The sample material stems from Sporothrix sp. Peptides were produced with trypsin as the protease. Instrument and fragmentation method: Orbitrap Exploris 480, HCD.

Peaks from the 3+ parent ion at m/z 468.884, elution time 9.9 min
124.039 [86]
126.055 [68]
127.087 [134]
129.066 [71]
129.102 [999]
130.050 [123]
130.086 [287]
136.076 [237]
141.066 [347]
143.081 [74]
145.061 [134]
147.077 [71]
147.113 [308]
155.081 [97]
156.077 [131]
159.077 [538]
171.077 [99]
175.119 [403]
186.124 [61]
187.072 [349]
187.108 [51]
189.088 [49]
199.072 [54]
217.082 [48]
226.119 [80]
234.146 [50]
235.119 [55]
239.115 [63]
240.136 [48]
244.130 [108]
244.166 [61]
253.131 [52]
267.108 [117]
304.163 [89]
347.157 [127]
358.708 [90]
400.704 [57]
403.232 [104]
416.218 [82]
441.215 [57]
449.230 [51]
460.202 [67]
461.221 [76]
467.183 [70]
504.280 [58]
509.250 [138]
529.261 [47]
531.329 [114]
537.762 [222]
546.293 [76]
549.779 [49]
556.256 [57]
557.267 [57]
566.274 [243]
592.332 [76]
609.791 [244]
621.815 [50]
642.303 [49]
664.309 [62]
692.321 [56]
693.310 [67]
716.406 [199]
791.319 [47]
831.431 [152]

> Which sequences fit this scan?
GESGGGEDGQKVER
Posterior probability: 99%

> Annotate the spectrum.
175.119,y1
304.163,y2
403.232,y3
531.329,y4
716.406,y6
358.708,y6(2+)
831.431,y7
416.218,y7(2+)
509.250,y9(2+)
537.762,y10(2+)
566.274,y11(2+)
609.791,y12(2+)
187.072,b2
557.267,y11-18(2+)
159.077,a2

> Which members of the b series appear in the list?
b2.